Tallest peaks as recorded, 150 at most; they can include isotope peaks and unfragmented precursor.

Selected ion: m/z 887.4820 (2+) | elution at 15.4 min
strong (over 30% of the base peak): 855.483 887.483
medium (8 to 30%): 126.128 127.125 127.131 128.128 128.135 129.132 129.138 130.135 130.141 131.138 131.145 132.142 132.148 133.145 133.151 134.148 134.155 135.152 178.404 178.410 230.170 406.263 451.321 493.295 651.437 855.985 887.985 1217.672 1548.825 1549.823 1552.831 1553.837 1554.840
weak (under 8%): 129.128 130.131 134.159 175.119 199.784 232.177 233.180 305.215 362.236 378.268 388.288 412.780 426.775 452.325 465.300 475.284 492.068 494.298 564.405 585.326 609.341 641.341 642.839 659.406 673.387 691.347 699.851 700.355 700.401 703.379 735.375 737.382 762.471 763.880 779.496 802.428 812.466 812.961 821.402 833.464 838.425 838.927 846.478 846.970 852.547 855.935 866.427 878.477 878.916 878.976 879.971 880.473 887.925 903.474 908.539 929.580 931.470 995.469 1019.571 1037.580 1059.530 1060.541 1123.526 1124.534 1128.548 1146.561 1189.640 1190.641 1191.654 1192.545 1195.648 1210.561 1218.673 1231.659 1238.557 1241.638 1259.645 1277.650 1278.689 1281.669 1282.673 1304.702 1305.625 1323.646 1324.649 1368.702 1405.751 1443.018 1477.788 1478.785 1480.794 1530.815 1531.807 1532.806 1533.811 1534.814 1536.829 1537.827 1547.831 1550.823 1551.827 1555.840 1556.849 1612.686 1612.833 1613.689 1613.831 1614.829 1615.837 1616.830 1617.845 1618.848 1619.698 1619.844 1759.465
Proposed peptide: (tmtpro)-TSPM(ox)EEQSLK(tmtpro) (confident, 99%)
Mods: a TMTpro tag on the N-terminus, oxidation on M4 and a TMTpro tag on K10 | Molecular formula: C63[13C]14H130N14[15N]4O26S | Calculated mass: 1772.9475 Da | Bonds covered: 8 of 9 | Species: Homo sapiens
Labelled peaks: 126.128 reporter ion, 127.125 reporter ion, 127.131 reporter ion, 128.128 reporter ion, 128.135 reporter ion, 129.128 reporter ion, 129.132 reporter ion, 129.138 reporter ion, 130.131 reporter ion, 130.135 reporter ion, 130.141 reporter ion, 131.138 reporter ion, 131.145 reporter ion, 132.142 reporter ion, 132.148 reporter ion, 133.145 reporter ion, 133.151 reporter ion, 134.148 reporter ion, 134.155 reporter ion, 134.159 reporter ion, 135.152 reporter ion, 305.215 cleaved tag, 378.268 a1, 406.263 b1, 451.321 y1, 452.325 y1 isotope, 465.300 a2, 475.284 b2-H2O, 493.295 b2, 494.298 b2 isotope, 564.405 y2, 609.341 y8-CH4SO^2+, 641.341 y8^2+, 651.437 y3, 673.387 b4-CH4SO, 737.382 b4, 762.471 y4-NH3, 779.496 y4, 802.428 b5-CH4SO, 855.483 p-CH4SO^2+, 855.985 p-CH4SO^2+ isotope, 866.427 b5, 878.477 p-H2O^2+, 878.976 p-H2O^2+ isotope, 887.483 p^2+, 887.985 p^2+ isotope, 908.539 y5, 931.470 b6-CH4SO, 995.469 b6, 1019.571 y6-H2O, 1037.580 y6, 1059.530 b7-CH4SO, 1060.541 b7-CH4SO isotope, 1123.526 b7, 1124.534 b7 isotope, 1146.561 b8-CH4SO, 1192.545 b8-H2O, 1210.561 b8, 1217.672 y8-CH4SO, 1218.673 y8-CH4SO isotope, 1259.645 b9-CH4SO, 1281.669 y8, 1282.673 y8 isotope, 1304.702 y9-CH4SO, 1305.625 b9-H2O, 1323.646 b9, 1324.649 b9 isotope, 1368.702 y9

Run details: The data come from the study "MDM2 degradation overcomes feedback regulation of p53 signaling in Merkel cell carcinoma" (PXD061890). The sample was prepared from Homo sapiens. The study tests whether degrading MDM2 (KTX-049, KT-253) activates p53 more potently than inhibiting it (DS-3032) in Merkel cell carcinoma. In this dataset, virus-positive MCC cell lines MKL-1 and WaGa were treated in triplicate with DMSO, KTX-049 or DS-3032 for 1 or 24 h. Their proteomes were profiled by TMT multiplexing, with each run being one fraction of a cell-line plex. Proteolysis was carried out with trypsin. Fragmentation: HCD; instrument: Orbitrap Fusion Lumos.